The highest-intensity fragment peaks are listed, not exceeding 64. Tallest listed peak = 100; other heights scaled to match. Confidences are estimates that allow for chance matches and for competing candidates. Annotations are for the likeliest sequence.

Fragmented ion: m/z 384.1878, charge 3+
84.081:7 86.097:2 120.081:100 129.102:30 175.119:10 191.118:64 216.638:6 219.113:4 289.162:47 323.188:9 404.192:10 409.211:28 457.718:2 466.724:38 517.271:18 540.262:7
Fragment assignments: 175.12 y1 | 289.16 y2 | 404.19 y3 | 517.27 y4 | 323.19 y5^2+ | 409.21 y7^2+ | 466.72 y8^2+ | 540.26 y9^2+ | 219.11 b2 | 457.72 y8-H2O^2+ | 191.12 a2 | 84.08 K-NH3 immonium | 86.10 L/I immonium | 120.08 F immonium
Proposed sequence: AFDGDKLDNR
Conf.: very high, 99%
PTMs: none
Chemical formula: C48H75N15O18
Monoisotopic mass: 1149.5415 Da
Taxon: Pseudomonas putida
Neutral mass: 1149.542 Da

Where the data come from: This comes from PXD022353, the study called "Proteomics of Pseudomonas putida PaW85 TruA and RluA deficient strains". The sample was obtained from Pseudomonas putida KT2440. Conditions of this sample: strain: PaW85 (KT2440 isogenic); material: whole cells; genotype: truA deletion; medium: M9 glucose + casamino acids; time: mid-log phase. Digestion protease: trypsin. Spectrometer: LTQ Orbitrap XL.